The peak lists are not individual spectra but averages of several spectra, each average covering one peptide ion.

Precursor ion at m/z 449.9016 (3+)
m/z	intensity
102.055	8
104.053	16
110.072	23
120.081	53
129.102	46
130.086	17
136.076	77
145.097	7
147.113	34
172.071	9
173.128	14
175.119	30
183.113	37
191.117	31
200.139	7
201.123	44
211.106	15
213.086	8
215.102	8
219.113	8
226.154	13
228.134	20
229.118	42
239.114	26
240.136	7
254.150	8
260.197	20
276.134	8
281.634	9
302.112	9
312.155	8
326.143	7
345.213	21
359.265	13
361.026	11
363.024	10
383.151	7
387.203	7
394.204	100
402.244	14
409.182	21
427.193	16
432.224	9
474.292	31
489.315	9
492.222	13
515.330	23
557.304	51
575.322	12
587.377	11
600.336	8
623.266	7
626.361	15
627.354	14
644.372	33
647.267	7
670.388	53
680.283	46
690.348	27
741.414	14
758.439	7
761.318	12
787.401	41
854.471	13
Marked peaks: 147.113 -> y1, 260.197 -> y2, 359.265 -> y3, 474.292 -> y4, 587.377 -> y5, 758.439 -> y7, 239.114 -> b2, 326.143 -> b3, 427.193 -> b4, 761.318 -> b7, 129.102 -> y1-H2O, 130.086 -> y1-NH3, 741.414 -> y7-NH3, 409.182 -> b4-H2O, 110.072 -> immonium H, 136.076 -> immonium Y
Peptide matches:
#1 THSTYGNIDVLK (0.99)
Intensity explained: 28%
Bonds covered: 9 of 11
Order not shown by the fragments: T1-H2, G6-N7

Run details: Organism of origin: Escherichia coli. For these spectra the fragmentation method was HCD.